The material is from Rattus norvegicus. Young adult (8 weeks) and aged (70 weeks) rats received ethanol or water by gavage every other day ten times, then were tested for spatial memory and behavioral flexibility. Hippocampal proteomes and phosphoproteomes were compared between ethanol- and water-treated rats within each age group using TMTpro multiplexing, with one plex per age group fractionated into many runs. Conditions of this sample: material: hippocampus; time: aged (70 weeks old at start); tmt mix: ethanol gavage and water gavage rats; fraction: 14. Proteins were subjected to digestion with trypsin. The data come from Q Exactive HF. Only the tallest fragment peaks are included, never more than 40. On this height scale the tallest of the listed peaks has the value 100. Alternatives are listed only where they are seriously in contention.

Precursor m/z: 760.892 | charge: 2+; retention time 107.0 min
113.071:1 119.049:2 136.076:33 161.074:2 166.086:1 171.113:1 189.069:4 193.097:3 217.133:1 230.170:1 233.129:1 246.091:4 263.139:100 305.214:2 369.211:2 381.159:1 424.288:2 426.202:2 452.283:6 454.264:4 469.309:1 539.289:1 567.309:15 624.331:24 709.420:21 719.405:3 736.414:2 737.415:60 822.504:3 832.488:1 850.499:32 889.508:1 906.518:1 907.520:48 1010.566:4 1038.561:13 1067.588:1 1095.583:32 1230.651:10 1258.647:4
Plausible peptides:
* [TMTpro]-FDGILGMGYPF, probability 99%
Modifications: a TMTpro tag on the N-terminus
Theoretical neutral mass: 1519.7706 Da
Protein: Cathepsin D (Ctsd, P24268)
Location: 190-200
Peptide ends: one end was not made by the enzyme
Ions assigned: imm. Y 136.076, GM-CO internal 161.074, y1 166.086, GI internal 171.113, GM internal 189.069, GMG internal 246.091, y2 263.139, tag ion 305.214, a1 424.288, y3 426.202, b1 452.283, b2 567.309, b3 624.331, a4 709.420, b4-H2O 719.405, b4 737.415, a5 822.504, b5-H2O 832.488, b5 850.499, b6-H2O 889.508, b6 907.520, a7 1010.566, b7 1038.561, a8 1067.588, b8 1095.583, a9 1230.651, b9 1258.647